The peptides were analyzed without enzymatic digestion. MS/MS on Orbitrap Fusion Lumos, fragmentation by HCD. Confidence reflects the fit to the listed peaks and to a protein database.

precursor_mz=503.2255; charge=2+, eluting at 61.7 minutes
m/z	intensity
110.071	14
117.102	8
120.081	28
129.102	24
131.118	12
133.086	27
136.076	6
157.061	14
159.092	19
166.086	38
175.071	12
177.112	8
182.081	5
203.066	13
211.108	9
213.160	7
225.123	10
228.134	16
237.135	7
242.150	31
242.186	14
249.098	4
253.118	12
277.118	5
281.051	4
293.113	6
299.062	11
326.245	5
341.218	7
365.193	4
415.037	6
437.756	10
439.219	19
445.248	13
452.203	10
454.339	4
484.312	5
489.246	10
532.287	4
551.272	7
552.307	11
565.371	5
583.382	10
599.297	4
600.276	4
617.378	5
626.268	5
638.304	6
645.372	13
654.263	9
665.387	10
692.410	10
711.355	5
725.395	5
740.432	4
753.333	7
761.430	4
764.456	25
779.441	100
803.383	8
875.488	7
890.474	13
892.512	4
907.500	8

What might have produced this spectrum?
SDWQHVSF
Chance of being right: 99%
Also possible: -

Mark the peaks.
166.086 is y1 | 253.118 is y2 | 489.246 is y4 | 803.383 is y6 | 203.066 is b2 | 654.263 is b5 | 753.333 is b6 | 599.297 is y5-H2O | 600.276 is y5-NH3 | 175.071 is a2 | 626.268 is a5 | 365.193 is internal QHV | 452.203 is internal WQH | 551.272 is internal WQHV | 110.071 is immonium H | 120.081 is immonium F | 159.092 is immonium W

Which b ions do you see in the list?
b2, b5 and b6.

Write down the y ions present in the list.
y1, y2, y4 and y6.